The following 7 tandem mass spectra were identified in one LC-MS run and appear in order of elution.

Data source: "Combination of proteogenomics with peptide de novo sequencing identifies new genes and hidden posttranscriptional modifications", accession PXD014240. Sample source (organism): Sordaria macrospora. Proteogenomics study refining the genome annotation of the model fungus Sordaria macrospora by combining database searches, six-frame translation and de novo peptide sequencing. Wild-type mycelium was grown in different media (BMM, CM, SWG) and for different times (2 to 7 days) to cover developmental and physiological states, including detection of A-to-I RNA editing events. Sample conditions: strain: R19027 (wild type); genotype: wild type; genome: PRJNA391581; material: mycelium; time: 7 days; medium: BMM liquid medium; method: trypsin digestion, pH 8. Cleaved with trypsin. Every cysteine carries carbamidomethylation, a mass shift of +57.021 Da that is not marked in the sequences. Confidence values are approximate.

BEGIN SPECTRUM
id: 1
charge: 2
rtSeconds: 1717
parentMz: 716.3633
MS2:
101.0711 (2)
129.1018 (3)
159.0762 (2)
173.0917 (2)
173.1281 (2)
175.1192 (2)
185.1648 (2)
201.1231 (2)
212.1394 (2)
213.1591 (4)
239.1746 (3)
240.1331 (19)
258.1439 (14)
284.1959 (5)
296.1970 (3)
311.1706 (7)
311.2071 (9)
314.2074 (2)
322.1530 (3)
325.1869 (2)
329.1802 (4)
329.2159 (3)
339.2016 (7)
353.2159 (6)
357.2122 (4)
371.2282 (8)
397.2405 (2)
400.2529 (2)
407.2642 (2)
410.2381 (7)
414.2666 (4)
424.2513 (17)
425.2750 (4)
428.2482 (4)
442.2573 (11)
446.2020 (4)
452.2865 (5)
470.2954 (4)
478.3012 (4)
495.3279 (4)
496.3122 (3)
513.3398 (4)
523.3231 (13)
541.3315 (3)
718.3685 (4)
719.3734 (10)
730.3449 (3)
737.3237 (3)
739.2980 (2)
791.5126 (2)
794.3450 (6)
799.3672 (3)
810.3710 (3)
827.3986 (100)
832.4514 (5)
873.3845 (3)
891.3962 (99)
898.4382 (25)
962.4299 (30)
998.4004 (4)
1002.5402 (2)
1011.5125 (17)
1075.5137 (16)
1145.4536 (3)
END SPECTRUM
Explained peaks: 175.1192 y1, 322.1530 y2, 737.3237 y7, 794.3450 y8, 891.3962 y9, 446.2020 y9²⁺, 962.4299 y10, 1075.5137 y11, 258.1439 b3, 357.2122 b4, 470.2954 b5, 541.3315 b6, 730.3449 y8-CH4SO, 827.3986 y9-CH4SO, 873.3845 y9-H2O, 898.4382 y10-CH4SO, 1011.5125 y11-CH4SO, 240.1331 b3-H2O, 339.2016 b4-H2O, 452.2865 b5-H2O, 523.3231 b6-H2O, 129.1018 a2, 329.2159 a4, 513.3398 a6, 159.0762 internal GT, 173.0917 internal AT, 173.1281 internal TV-CO, 185.1648 internal VL-CO, 201.1231 internal TV, 213.1591 internal VL, 284.1959 internal VLA, 296.1970 internal TVL-H2O, 314.2074 internal TVL, 371.2282 internal GTVL
Putative peptide: VGTVLAPGGGATEM(ox)R
Reliability: 0.90
Could also be: -
PTMs: oxidation on M14; Formula: C59H102N18O21S; Calculated mass: 1430.7188 Da; Bond coverage: 8 of 14; Species: Sordaria macrospora

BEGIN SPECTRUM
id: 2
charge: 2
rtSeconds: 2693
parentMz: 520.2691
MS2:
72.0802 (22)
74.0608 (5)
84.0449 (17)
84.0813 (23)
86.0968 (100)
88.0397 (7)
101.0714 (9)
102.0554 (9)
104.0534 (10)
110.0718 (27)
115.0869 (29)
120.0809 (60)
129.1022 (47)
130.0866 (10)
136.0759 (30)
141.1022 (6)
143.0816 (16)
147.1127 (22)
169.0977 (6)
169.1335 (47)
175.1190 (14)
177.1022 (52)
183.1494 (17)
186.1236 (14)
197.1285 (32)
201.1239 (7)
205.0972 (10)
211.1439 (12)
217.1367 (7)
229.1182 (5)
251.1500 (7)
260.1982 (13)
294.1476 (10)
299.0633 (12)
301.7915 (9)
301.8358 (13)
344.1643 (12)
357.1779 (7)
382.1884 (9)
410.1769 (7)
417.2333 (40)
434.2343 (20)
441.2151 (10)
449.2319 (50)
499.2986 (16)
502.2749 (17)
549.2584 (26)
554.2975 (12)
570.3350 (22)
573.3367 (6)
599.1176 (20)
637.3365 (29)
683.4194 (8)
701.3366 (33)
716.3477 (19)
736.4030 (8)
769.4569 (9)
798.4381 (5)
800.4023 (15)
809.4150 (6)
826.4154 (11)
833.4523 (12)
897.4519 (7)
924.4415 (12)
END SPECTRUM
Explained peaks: 147.1127 y1, 294.1476 y2, 441.2151 y3, 554.2975 y4, 701.3366 y5, 800.4023 y6, 897.4519 y7, 449.2319 y7²⁺, 143.0816 b2, 129.1022 y1-H2O, 130.0866 y1-NH3, 637.3365 y5-CH4SO, 736.4030 y6-CH4SO, 833.4523 y7-CH4SO, 417.2333 y7-CH4SO²⁺, 115.0869 a2, 344.1643 internal PVM(ox), 72.0802 imm. V, 84.0813 imm. K-NH3, 86.0968 imm. L/I, 104.0534 imm. M, 120.0809 imm. F
Putative peptide: AAPVM(ox)LFM(ox)K
Reliability: 0.99
Could also be: -
PTMs: oxidation on M5 and oxidation on M8; Formula: C47H78N10O12S2; Calculated mass: 1038.5242 Da; Bond coverage: 7 of 8; Species: Sordaria macrospora

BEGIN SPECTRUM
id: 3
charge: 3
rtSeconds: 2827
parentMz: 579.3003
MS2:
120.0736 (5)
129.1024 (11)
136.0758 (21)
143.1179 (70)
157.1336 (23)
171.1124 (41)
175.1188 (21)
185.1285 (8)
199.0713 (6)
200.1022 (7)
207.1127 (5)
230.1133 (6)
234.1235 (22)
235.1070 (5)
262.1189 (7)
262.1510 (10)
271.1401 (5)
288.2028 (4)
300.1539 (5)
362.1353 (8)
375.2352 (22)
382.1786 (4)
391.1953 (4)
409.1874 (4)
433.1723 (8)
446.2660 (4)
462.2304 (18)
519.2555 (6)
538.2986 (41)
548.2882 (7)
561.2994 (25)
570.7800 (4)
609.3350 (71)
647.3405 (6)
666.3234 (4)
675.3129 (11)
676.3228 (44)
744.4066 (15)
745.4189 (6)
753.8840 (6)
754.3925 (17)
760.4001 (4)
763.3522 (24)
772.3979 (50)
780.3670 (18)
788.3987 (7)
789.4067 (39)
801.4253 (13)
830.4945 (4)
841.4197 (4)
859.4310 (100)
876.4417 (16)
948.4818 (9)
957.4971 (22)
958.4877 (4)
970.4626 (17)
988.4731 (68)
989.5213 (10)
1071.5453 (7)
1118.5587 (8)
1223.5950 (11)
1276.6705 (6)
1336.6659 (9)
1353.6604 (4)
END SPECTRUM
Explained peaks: 175.1188 y1, 561.2994 y4, 676.3228 y5, 763.3522 y6, 382.1786 y6²⁺, 876.4417 y7, 989.5213 y8, 1118.5587 y9, 185.1285 b2, 859.4310 y7-NH3, 772.3979 b14-H2O²⁺, 157.1336 a2, 271.1401 internal AQA, 136.0758 imm. Y
Putative peptide: AIAQAYEILSDEEKR
Reliability: 0.99
Could also be: -
PTMs: none; Formula: C75H122N20O27; Calculated mass: 1734.8788 Da; Bond coverage: 8 of 14; Species: Sordaria macrospora
Probably co-isolated: IM(ox)REEIFGPVCAVAK (3+, m/z 579.30): 675.3129 b5, 744.4066 y7, 788.3987 b6, 801.4253 y8

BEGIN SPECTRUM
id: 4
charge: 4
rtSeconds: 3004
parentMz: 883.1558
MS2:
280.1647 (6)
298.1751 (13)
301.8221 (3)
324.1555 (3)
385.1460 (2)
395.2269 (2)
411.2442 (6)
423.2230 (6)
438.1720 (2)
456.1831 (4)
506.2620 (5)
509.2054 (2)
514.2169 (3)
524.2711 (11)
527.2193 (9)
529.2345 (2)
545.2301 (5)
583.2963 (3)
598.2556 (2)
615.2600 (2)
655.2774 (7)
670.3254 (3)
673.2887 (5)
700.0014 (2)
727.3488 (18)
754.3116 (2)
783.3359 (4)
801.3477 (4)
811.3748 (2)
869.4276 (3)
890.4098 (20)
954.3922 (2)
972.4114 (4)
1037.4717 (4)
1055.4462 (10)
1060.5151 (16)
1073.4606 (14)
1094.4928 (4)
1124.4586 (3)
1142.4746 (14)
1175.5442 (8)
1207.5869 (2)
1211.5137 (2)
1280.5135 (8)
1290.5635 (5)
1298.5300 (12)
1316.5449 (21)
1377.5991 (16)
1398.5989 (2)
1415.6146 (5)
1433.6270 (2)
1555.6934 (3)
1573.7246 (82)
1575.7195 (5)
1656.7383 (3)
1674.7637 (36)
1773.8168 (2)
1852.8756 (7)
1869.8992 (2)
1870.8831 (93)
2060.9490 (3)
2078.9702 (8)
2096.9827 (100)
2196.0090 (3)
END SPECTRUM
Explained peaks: 411.2442 y3, 583.2963 y5, 670.3254 y6, 727.3488 y7, 890.4098 y8, 1060.5151 y10, 1175.5442 y11, 1290.5635 y12, 1377.5991 y13, 1573.7246 y15, 1674.7637 y16, 1773.8168 y17, 1870.8831 y18, 2096.9827 y20, 545.2301 b8, 673.2887 b10, 801.3477 b12, 972.4114 b14, 1073.4606 b15, 1433.6270 b19, 1555.6934 y15-H2O, 1656.7383 y16-H2O, 1852.8756 y18-H2O, 2078.9702 y20-H2O, 385.1460 b6-H2O, 456.1831 b7-H2O, 527.2193 b8-H2O, 655.2774 b10-H2O, 783.3359 b12-H2O, 954.3922 b14-H2O, 1055.4462 b15-H2O, 1142.4746 b16-H2O, 1316.5449 b18-H2O, 1415.6146 b19-H2O, 280.1647 internal PVT-H2O, 298.1751 internal PVT, 324.1555 internal PEP, 395.2269 internal PVTP, 423.2230 internal VPEP, 514.2169 internal PVSDD, 524.2711 internal PEPVT
Putative peptide: GSGGGSAAGAGAGNTSSSVPEPVTPVSDDGLYGSGDVHR
Reliability: 0.99
Could also be: -
PTMs: none; Formula: C144H225N45O59; Calculated mass: 3528.5989 Da; Bond coverage: 19 of 38; Species: Sordaria macrospora

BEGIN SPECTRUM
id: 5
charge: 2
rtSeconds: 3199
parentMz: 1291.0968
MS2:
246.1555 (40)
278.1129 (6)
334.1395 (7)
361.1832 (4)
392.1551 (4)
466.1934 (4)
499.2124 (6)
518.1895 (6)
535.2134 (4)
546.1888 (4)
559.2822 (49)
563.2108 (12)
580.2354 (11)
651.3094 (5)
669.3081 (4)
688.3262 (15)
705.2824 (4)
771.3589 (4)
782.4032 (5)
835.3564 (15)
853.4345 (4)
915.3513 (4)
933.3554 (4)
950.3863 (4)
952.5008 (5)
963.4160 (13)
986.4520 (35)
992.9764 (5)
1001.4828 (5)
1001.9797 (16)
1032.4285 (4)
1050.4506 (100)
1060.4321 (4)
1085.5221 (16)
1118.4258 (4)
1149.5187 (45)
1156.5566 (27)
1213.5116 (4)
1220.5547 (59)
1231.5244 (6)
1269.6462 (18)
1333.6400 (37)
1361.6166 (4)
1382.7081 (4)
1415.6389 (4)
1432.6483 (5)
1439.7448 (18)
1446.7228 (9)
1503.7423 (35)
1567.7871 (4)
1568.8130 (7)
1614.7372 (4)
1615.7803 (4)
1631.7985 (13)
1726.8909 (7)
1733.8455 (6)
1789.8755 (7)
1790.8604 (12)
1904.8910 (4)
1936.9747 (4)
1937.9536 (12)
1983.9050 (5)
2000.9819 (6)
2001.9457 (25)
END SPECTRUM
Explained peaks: 246.1555 y2, 361.1832 y3, 559.2822 y5, 688.3262 y6, 835.3564 y7, 963.4160 y8, 1050.4506 y9, 1149.5187 y10, 1220.5547 y11, 1333.6400 y12, 1446.7228 y13, 1503.7423 y14, 1631.7985 y15, 1789.8755 y17, 1904.8910 y18, 2001.9457 y19, 1001.4828 y19²⁺, 466.1934 b4, 580.2354 b5, 950.3863 b9, 1361.6166 b13, 1432.6483 b14, 771.3589 y7-CH4SO, 986.4520 y9-CH4SO, 1032.4285 y9-H2O, 1085.5221 y10-CH4SO, 1156.5566 y11-CH4SO, 1269.6462 y12-CH4SO, 1439.7448 y14-CH4SO, 1937.9536 y19-CH4SO, 992.9764 y19-NH3²⁺, 334.1395 b3-H2O, 563.2108 b5-NH3, 933.3554 b9-NH3, 1060.4321 b10-H2O, 1118.4258 b11-NH3, 1231.5244 b12-NH3, 1415.6389 b14-NH3, 278.1129 internal YN, 392.1551 internal YNN, 499.2124 internal PDGTQ
Putative peptide: STYNNPDGTQGLLAVSQM(ox)EPTDAR
Reliability: 0.99
Could also be: -
PTMs: oxidation on M18; Formula: C106H169N31O42S; Calculated mass: 2580.1762 Da; Bond coverage: 17 of 23; Species: Sordaria macrospora

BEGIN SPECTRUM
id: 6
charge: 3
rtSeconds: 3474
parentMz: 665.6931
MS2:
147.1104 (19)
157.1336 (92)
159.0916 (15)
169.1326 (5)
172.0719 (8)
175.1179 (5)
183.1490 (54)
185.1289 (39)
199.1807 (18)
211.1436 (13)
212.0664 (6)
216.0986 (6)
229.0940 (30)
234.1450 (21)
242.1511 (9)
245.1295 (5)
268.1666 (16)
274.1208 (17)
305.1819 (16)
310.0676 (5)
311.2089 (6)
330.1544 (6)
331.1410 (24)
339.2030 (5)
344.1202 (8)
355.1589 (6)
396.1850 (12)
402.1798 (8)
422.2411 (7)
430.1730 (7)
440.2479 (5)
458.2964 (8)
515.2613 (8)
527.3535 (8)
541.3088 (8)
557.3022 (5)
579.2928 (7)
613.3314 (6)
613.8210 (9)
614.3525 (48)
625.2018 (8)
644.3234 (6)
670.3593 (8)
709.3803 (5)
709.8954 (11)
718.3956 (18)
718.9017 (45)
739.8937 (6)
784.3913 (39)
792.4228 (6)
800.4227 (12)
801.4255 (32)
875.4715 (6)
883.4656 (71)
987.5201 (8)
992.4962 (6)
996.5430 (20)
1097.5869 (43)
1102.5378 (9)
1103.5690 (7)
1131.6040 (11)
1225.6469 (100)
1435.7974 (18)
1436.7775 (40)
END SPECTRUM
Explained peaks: 147.1104 y1, 234.1450 y2, 305.1819 y3, 541.3088 y5, 670.3593 y6, 784.3913 y7, 883.4656 y8, 996.5430 y9, 1097.5869 y10, 1225.6469 y12, 613.3314 y12²⁺, 1435.7974 y14, 718.3956 y14²⁺, 185.1289 b2, 242.1511 b3, 709.3803 y14-H2O²⁺, 709.8954 y14-NH3²⁺, 396.1850 b5-NH3, 1436.7775 b15-H2O, 157.1336 a2, 172.0719 internal GN, 183.1490 internal PI-CO, 211.1436 internal PI, 229.0940 internal GNG, 245.1295 internal FP, 268.1666 internal PIG, 339.2030 internal PIGA, 440.2479 internal PIGAT
Putative peptide: ALGNGFPIGATIVNEHVASK
Reliability: 0.99
Could also be: -
PTMs: none; Formula: C89H143N25O27; Calculated mass: 1994.0585 Da; Bond coverage: 13 of 19; Species: Sordaria macrospora

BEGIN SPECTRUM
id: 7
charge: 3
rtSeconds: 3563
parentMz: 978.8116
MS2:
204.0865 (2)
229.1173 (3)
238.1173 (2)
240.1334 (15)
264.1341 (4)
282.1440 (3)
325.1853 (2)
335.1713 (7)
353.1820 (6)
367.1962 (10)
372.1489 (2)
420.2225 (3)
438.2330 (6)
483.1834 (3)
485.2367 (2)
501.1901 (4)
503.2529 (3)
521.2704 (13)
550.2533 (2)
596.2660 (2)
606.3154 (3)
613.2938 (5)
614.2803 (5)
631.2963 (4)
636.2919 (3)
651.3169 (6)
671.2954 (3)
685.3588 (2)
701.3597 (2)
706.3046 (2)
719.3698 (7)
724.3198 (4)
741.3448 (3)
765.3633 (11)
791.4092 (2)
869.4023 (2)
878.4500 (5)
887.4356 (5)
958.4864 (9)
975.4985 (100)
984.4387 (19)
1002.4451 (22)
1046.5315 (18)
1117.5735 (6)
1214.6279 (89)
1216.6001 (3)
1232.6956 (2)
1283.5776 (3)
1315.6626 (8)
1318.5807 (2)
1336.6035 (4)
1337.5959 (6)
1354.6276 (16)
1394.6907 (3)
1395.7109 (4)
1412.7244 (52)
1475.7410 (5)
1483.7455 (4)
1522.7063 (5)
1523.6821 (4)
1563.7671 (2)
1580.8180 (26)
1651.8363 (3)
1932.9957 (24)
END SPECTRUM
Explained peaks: 651.3169 y6, 765.3633 y7, 878.4500 y8, 975.4985 y9, 1046.5315 y10, 1117.5735 y11, 1214.6279 y12, 1315.6626 y13, 1412.7244 y14, 1483.7455 y15, 1580.8180 y16, 1651.8363 y17, 1932.9957 y20, 631.2963 b7, 887.4356 b10, 1002.4451 b11, 1283.5776 b14, 1354.6276 b15, 1522.7063 b17, 958.4864 y9-NH3, 1394.6907 y14-H2O, 1395.7109 y14-NH3, 1563.7671 y16-NH3, 501.1901 b6-NH3, 613.2938 b7-H2O, 614.2803 b7-NH3, 671.2954 b8-NH3, 741.3448 b9-H2O, 869.4023 b10-H2O, 984.4387 b11-H2O, 1336.6035 b15-H2O, 1337.5959 b15-NH3, 240.1334 internal APA, 264.1341 internal PPS-H2O, 282.1440 internal PPS, 325.1853 internal PLN, 353.1820 internal PPSA, 367.1962 internal PAPT, 372.1489 internal GAQD, 438.2330 internal PTPAA, 521.2704 internal PPSAPA
Putative peptide: QTSGSGIGAQDPPSAPAPTPAAPLNGNFGTR
Reliability: 0.90
Could also be: -
PTMs: none; Formula: C125H196N38O44; Calculated mass: 2933.4268 Da; Bond coverage: 15 of 30; Species: Sordaria macrospora